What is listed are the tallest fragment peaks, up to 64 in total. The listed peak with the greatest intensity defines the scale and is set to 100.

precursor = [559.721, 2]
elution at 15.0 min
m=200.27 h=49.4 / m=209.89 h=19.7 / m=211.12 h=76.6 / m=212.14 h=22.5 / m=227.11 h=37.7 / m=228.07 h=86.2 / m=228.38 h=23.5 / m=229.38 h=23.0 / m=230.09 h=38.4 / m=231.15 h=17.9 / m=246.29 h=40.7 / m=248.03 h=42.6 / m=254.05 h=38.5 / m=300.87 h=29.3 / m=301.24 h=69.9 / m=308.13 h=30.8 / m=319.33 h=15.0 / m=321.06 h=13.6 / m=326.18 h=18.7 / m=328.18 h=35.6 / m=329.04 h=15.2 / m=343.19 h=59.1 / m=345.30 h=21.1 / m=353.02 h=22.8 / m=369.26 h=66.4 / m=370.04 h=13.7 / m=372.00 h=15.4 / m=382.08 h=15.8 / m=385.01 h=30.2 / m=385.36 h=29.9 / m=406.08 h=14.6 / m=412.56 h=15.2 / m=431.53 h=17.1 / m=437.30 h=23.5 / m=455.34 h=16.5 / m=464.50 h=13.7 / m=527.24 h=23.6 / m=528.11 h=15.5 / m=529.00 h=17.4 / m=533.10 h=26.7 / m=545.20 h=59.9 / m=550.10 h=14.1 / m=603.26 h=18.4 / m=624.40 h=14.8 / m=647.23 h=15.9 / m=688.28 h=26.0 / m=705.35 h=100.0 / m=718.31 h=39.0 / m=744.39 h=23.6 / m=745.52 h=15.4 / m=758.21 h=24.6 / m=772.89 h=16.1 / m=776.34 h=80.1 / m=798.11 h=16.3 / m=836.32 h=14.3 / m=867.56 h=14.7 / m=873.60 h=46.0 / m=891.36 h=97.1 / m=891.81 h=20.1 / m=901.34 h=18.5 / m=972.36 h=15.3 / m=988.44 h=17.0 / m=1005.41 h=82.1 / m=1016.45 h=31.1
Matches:
  LNDAC[Carbamidomethyl]C[Carbamidomethyl]GTAH [confident]
Modified residues: carbamidomethylation on C5 and carbamidomethylation on C6
Monoisotopic mass: 1117.4281 Da
Matched intensity: 41%
Cleavages seen: 8 of 9
Termini: one end was not made by the enzyme
Residues whose order the peaks leave open: A9-H10
Peak identities: y6 (705.35), y8 (891.36), b2 (228.07), y9 (1005.41), y7 (776.34), b2-NH3 (211.12), y5 (545.20), b3 (343.19), a2 (200.27), y2 (227.11), y3 (328.18), y4 (385.36), y5-H2O (527.24), b3-NH3 (326.18)

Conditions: Digestion: trypsin. Frag. method: HCD. The fragment scans are low resolution (about ±0.5 m/z).